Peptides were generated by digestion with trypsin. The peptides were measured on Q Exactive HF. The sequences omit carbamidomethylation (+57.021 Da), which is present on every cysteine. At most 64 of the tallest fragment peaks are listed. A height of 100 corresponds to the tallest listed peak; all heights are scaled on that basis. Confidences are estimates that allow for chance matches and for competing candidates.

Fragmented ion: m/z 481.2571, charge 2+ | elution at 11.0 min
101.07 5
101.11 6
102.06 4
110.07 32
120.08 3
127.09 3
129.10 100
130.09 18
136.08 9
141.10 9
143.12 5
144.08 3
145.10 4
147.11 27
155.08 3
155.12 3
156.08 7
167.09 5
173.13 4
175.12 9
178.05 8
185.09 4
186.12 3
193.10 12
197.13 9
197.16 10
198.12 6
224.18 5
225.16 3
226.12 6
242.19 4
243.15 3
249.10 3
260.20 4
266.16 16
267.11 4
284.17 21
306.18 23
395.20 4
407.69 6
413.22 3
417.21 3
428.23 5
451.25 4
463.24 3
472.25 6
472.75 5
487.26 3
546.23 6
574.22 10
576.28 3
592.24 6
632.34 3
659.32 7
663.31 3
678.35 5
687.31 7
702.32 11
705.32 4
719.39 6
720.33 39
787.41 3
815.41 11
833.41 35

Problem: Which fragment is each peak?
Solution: 147.11: y1; 284.17: y2; 413.22: y3; 576.28: y4; 663.31: y5; 720.33: y6; 833.41: y7; 417.21: y7++; 242.19: b2; 678.35: b6; 815.41: b7; 129.10: y1-H2O; 130.09: y1-NH3; 266.16: y2-H2O; 395.20: y3-H2O; 702.32: y6-H2O; 224.18: b2-H2O; 225.16: b2-NH3; 101.11: a1; 787.41: a7; 472.25: precursor-H2O++; 472.75: precursor-NH3++; 249.10: internal EH-H2O; 267.11: internal EH; 102.06: immonium E; 110.07: immonium H; 136.08: immonium Y

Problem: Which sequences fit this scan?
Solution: KLGSYEHK
Conf.: 0.99